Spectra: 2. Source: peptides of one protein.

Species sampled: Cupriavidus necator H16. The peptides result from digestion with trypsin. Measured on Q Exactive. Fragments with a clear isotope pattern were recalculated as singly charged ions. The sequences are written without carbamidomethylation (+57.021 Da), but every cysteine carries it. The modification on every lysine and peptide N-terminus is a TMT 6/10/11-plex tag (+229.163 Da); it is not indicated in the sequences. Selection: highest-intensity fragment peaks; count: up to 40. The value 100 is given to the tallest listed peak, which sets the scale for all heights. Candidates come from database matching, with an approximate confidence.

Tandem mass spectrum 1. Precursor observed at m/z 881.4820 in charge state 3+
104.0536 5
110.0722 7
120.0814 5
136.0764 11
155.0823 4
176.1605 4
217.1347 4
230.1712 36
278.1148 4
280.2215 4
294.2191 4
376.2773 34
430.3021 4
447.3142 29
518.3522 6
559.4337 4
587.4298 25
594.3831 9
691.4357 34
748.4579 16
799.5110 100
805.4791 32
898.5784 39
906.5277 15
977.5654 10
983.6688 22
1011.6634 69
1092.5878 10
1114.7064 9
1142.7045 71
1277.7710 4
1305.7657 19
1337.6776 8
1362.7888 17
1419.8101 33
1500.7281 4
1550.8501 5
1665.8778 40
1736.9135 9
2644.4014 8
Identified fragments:
376.2773  y1
447.3142  y2
594.3831  y3
691.4357  y4
748.4579  y5
805.4791  y6
906.5277  y7
977.5654  y8
1092.5878  y9
1337.6776  y12
1500.7281  y13
587.4298  b1
294.2191  b1^2
799.5110  b3
898.5784  b4
1011.6634  b5
1142.7045  b6
1305.7657  b7
1362.7888  b8
1419.8101  b9
1550.8501  b10
1665.8778  b11
1736.9135  b12
559.4337  a1
983.6688  a5
1114.7064  a6
1277.7710  a7
155.0823  internal GP
278.1148  internal YGG
104.0536  imm. M
120.0814  imm. F
136.0764  imm. Y
230.1712  intact tag
Candidate: KPDVIMYGGMDATGGPFAK
Chance of being right: 0.99

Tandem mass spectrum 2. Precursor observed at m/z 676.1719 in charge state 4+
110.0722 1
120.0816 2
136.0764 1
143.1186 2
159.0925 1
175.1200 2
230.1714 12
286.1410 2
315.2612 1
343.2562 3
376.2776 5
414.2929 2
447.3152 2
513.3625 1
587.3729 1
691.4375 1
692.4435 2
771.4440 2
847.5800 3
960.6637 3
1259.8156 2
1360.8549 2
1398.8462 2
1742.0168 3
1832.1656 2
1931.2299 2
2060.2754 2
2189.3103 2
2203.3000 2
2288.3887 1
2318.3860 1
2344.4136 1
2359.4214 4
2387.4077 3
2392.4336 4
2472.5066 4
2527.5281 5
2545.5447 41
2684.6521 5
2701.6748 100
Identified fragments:
376.2776  y1
847.5800  y4
960.6637  y5
1259.8156  y8
1360.8549  y9
1832.1656  y11
1931.2299  y12
2060.2754  y13
2189.3103  y14
2288.3887  y15
2359.4214  y16
343.2562  b1
414.2929  b2
513.3625  b3
771.4440  b5
1742.0168  b12
315.2612  a1
2701.6748  precursor
230.1714  intact tag
Candidate: LAVEEVNKTGLEIGGKK
Chance of being right: 0.99

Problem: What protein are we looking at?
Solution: ABC-type transporter, periplasmic component: HAAT family (livK2, Q0K7B6).

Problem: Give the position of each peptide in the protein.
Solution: LAVEEVNKTGLEIGGKK (75-91), KPDVIMYGGMDATGGPFAK (243-261).

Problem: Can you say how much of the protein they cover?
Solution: 9% coverage, from 36 of 400 residues.